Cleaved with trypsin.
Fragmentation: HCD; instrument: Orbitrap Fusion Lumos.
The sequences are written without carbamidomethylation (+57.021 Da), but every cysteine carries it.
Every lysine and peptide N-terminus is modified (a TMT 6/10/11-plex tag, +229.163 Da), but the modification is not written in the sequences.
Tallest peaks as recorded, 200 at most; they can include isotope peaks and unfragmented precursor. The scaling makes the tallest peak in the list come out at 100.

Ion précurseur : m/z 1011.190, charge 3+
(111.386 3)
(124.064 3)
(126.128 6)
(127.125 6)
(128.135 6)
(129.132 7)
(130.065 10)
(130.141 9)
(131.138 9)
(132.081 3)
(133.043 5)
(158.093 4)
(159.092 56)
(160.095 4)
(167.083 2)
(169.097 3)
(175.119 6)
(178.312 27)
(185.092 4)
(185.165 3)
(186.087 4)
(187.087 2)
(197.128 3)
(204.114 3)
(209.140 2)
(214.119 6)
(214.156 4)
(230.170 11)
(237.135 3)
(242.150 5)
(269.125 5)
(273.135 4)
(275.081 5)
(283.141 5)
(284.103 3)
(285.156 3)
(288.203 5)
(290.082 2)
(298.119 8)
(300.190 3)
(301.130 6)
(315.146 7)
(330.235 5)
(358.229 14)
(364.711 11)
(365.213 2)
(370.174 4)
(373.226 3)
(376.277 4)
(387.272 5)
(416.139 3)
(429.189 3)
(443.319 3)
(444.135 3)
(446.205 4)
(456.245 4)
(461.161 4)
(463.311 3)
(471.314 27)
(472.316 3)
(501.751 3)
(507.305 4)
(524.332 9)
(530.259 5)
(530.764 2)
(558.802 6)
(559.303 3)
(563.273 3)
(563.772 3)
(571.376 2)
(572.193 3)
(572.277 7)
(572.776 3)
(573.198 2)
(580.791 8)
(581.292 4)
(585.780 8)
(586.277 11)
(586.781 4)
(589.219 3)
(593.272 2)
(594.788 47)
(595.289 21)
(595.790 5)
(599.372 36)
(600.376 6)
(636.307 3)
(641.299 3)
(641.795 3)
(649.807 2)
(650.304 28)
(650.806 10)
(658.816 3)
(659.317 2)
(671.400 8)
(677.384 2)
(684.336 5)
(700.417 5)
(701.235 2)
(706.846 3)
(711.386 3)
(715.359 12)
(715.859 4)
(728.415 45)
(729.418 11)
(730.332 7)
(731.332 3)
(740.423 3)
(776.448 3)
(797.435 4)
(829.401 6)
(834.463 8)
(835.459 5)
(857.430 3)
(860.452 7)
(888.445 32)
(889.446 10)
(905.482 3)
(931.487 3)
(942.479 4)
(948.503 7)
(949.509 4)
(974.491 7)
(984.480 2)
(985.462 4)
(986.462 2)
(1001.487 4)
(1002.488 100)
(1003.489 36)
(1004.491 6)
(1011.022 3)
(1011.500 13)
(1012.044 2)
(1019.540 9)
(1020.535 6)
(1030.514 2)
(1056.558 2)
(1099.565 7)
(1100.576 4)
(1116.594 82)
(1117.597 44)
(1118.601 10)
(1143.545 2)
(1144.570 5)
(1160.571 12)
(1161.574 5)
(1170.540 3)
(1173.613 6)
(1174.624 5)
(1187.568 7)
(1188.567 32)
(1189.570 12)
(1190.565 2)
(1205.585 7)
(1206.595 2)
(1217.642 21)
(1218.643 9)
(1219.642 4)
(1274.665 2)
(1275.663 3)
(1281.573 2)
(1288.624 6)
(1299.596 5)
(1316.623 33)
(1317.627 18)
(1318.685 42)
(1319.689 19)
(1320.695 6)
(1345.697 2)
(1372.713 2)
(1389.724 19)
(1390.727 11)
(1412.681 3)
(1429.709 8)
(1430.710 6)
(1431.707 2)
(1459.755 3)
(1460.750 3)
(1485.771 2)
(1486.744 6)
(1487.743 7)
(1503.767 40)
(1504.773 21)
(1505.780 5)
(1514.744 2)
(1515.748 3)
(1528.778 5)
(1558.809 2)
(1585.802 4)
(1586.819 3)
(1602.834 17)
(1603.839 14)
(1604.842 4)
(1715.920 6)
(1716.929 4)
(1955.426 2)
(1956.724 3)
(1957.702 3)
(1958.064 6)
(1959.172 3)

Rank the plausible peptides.
QIQECNWQIVNATTPANYFHVLR
ID confidence: 0.99

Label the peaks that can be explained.
mz,ion
126.128,reporter ion
127.125,reporter ion
128.135,reporter ion
129.132,reporter ion
130.141,reporter ion
131.138,reporter ion
133.043,imm. C(cam)
158.093,y1-NH3+
159.092,imm. W
160.095,imm. W iso1
169.097,int PA
175.119,y1+
186.087,int NA
209.140,int HV-CO
214.119,int VN
214.156,int IQ-CO
230.170,intact tag
237.135,int HV
242.150,int IQ
273.135,int NW-CO
275.081,int CN
283.141,int PAN
285.156,int VNA
288.203,y2+
290.082,int EC
301.130,int NW
315.146,int WQ
330.235,a1+
358.229,b1+
387.272,y3+
429.189,int NWQ
443.319,a2+
446.205,int PANY
461.161,int CNW
471.314,b2+
472.316,b2+ iso1
507.305,y4-NH3+
524.332,y4+
558.802,y9++
559.303,y9++ iso1
571.376,a3+
589.219,int CNWQ
593.272,int PANYF
599.372,b3+
600.376,b3+ iso1
671.400,y5+
700.417,a4+
711.386,b4-NH3+
728.415,b4+
729.418,b4+ iso1
730.332,int PANYFH
731.332,int PANYFH iso1
834.463,y6+
835.459,y6+ iso1
860.452,a5+
888.445,b5+
889.446,b5+ iso1
931.487,y7-NH3+
948.503,y7+
949.509,y7+ iso1
974.491,a6+
984.480,b6-H2O+
985.462,b6-NH3+
986.462,b6-NH3+ iso1
1002.488,b6+
1003.489,b6+ iso1
1004.491,b6+ iso2
1019.540,y8+
1020.535,y8+ iso1
1099.565,y9-NH3+
1100.576,y9-NH3+ iso1
1116.594,y9+
1117.597,y9+ iso1
1118.601,y9+ iso2
1160.571,a7+
1161.574,a7+ iso1
1188.567,b7+
1189.570,b7+ iso1
1190.565,b7+ iso2
1217.642,y10+
1218.643,y10+ iso1
1219.642,y10+ iso2
1288.624,a8+
1299.596,b8-NH3+
1316.623,b8+
1317.627,b8+ iso1
1318.685,y11+
1319.689,y11+ iso1
1320.695,y11+ iso2
1372.713,y12-NH3+
1389.724,y12+
1390.727,y12+ iso1
1412.681,b9-NH3+
1429.709,b9+
1430.710,b9+ iso1
1431.707,b9+ iso2
1485.771,y13-H2O+
1486.744,y13-NH3+
1487.743,y13-NH3+ iso1
1503.767,y13+
1504.773,y13+ iso1
1505.780,y13+ iso2
1528.778,b10+
1585.802,y14-NH3+
1586.819,y14-NH3+ iso1
1602.834,y14+
1603.839,y14+ iso1
1604.842,y14+ iso2
1715.920,y15+
1716.929,y15+ iso1

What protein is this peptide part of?
2-oxoglutarate dehydrogenase, mitochondrial (At3g55410, F4IWV2), residues 804 to 826; it is shared, with other genes numbering 2.

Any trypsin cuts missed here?
No missed cleavages.